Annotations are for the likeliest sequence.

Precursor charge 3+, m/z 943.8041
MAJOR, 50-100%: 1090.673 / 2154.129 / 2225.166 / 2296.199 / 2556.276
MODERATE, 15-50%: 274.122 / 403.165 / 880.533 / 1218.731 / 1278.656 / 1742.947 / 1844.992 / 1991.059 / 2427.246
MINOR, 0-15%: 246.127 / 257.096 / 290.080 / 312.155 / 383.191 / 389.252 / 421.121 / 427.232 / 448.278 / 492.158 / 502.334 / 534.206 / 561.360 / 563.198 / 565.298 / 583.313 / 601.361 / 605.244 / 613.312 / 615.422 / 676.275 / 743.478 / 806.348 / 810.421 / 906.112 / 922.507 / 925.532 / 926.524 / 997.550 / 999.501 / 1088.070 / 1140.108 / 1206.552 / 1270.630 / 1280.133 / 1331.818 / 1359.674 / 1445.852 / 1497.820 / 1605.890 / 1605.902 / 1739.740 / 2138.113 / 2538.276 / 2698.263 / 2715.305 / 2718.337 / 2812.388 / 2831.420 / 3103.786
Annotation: 246.13 a2, 274.12 b2, 290.08 internal C[Carbamidomethyl]E, 389.25 y3, 403.17 b3, 421.12 internal C[Carbamidomethyl]EM, 492.16 internal C[Carbamidomethyl]EMA, 502.33 y4, 534.21 b4, 601.36 y10-17^2, 605.24 b5, 615.42 y5, 676.28 b6, 743.48 y6, 806.35 b13^2, 880.53 y7, 906.11 y22^3, 922.51 y15^2, 1090.67 y9, 1218.73 y10, 1278.66 y21^2, 1331.82 y11, 1445.85 y12, 1605.89 y13, 1739.74 b14, 1742.95 y14, 1991.06 y16, 2154.13 y17, 2225.17 y18, 2296.20 y19, 2427.25 y20, 2538.28 y21-18, 2556.28 y21
Best hit: LC[Carbamidomethyl]EMAAYFTHC[Carbamidomethyl]NLQPIHQILTLR
ID confidence: very strong
Molecular formula: C125H197N35O34S3
Monoisotopic mass: 2828.3924 Da
Precursor mass error: -0.7 ppm
Explained intensity: 80%
Bond coverage: 19 of 22
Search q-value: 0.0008
Protein match: Coatomer subunit alpha (NEMVEDRAFT_v1g187173, A7S9A4)
Location: 1084-1106
Neutral mass: 2828.390 Da
Residues the ladder does not order: P15-I16, T21-R23

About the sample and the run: The sample material stems from Nematostella vectensis. Protein cleavage by trypsin. MS used: Q Exactive. Where isotope peaks gave a fragment's charge, it was converted to its singly charged m/z.